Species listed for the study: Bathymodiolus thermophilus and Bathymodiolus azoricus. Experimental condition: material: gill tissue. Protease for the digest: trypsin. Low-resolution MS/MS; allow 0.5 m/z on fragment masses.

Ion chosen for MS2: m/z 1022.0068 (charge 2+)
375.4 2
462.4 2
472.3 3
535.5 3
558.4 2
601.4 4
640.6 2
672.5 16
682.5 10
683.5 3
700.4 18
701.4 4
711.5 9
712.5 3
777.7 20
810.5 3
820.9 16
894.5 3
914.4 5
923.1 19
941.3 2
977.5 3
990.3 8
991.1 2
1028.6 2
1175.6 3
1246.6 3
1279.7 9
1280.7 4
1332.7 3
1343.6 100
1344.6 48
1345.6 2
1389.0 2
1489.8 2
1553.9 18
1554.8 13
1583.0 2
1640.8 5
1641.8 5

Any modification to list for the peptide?
Affirmative: oxidation on M10.

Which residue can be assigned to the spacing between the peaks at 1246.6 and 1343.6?
The interval measures 97.0 and matches proline (P), residue mass 97.1.

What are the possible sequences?
VVGFSPIPAM(+15.99)SMVSYAAGSR
Estimated probability: 95%

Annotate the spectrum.
y7 = 711.5, y8 = 810.5, y10 = 1028.6, y11 = 1175.6, y12 = 1246.6, y13 = 1343.6, y15 = 1553.9, y15(2+) = 777.7, y16 = 1640.8, y16(2+) = 820.9, y17(2+) = 894.5, y18(2+) = 923.1, b7 = 700.4, b13 = 1332.7, b15 = 1583.0, b5-H2O = 472.3, b7-H2O = 682.5, a4 = 375.4, a5 = 462.4, y13(2+) or a7 = 672.5, b7 iso1 = 701.4, y7 iso1 = 712.5, y13 iso1 = 1344.6, y15 iso1 = 1554.8, y16 iso1 = 1641.8

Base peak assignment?
It is y13 at m/z 1343.6: the last 13 residues (PAMSMVSYAAGSR), charge 1+.